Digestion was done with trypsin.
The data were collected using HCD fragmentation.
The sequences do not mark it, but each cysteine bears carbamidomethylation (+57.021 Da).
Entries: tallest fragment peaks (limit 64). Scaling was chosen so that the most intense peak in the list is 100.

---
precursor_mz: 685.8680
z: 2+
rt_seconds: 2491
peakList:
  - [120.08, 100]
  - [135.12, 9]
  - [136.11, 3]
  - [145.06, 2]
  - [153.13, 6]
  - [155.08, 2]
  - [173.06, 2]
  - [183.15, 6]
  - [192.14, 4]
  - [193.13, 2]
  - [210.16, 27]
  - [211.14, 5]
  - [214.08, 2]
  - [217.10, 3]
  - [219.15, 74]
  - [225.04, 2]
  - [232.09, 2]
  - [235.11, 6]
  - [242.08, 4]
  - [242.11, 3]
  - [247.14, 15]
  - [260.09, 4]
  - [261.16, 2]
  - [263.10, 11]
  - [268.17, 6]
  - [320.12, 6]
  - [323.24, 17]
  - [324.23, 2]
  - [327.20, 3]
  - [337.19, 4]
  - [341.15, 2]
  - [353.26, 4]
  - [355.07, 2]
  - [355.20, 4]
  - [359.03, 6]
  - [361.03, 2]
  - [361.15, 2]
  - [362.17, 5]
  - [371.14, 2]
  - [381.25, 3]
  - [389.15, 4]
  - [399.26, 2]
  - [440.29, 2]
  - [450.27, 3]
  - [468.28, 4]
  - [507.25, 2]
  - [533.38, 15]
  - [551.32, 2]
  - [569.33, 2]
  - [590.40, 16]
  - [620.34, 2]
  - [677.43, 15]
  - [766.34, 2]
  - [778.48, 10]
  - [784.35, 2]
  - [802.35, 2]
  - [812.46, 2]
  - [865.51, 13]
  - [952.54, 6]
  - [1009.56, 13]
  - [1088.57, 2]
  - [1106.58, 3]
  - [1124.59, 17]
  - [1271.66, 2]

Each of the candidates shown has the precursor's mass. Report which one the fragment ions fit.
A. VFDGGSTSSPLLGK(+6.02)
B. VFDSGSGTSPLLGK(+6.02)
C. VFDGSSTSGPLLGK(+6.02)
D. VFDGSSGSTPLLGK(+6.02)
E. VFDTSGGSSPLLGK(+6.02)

C

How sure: 0.99
Fragment assignments:
153.13 → y1
210.16 → y2
323.24 → y3
533.38 → y5
590.40 → y6
677.43 → y7
778.48 → y8
865.51 → y9
952.54 → y10
1009.56 → y11
1124.59 → y12
1271.66 → y13
247.14 → b2
362.17 → b3
135.12 → y1-H2O
136.11 → y1-NH3
192.14 → y2-H2O
193.13 → y2-NH3
1106.58 → y12-H2O
219.15 → a2
145.06 → int. GS
155.08 → int. GP
173.06 → int. DG
183.15 → int. PL-CO
211.14 → int. PL
214.08 → int. GSS-H2O
232.09 → int. GSS
235.11 → int. FD-CO
242.08 → int. DGS-H2O
242.11 → int. SGP
260.09 → int. DGS
263.10 → int. FD
268.17 → int. GPL
320.12 → int. FDG
324.23 → int. PLL
355.20 → int. SGPL
381.25 → int. GPLL
120.08 → imm. F